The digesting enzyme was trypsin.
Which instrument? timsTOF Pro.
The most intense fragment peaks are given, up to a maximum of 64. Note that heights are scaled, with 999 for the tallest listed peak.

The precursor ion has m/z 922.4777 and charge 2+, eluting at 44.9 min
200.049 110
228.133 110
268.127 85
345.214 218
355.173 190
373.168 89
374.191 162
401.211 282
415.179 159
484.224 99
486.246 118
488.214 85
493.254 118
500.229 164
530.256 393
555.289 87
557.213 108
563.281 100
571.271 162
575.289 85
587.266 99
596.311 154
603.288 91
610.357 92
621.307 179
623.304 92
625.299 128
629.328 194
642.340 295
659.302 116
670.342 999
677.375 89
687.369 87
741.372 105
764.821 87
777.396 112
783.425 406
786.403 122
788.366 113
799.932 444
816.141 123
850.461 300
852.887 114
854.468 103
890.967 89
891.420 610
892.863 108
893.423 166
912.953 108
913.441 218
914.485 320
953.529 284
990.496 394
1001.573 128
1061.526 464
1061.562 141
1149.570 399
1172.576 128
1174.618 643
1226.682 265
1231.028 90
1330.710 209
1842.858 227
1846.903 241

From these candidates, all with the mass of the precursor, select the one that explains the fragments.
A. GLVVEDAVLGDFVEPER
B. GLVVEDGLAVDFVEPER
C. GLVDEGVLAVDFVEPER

Final answer: C, GLVDEGVLAVDFVEPER. b and y ion matches: 7 for A, 11 for B and 13 for C.

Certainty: 99%
Identified fragments:
* 401.211 = y3
* 530.256 = y4
* 629.328 = y5
* 891.420 = y7
* 990.496 = y8
* 1061.526 = y9
* 1174.618 = y10
* 1330.710 = y12
* 571.271 = b6
* 670.342 = b7
* 783.425 = b8
* 854.468 = b9
* 953.529 = b10